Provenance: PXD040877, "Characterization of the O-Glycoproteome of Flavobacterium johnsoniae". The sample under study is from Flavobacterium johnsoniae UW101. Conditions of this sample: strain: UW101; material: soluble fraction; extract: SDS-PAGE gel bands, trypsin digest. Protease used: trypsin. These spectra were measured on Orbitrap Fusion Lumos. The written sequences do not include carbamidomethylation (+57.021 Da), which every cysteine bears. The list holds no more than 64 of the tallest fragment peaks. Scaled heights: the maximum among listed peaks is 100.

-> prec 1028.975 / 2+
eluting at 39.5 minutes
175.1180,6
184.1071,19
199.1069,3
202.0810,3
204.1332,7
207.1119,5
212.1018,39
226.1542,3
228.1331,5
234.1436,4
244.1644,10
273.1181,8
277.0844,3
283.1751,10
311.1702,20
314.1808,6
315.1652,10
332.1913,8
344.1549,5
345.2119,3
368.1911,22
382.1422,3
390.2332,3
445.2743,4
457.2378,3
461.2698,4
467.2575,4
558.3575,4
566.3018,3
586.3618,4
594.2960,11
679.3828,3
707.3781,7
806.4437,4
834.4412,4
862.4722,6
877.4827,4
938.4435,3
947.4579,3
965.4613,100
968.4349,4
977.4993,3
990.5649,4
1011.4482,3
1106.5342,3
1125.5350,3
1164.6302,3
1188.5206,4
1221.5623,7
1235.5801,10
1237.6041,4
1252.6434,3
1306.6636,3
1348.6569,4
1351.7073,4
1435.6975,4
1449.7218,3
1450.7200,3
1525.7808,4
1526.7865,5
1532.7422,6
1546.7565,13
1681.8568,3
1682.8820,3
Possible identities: none found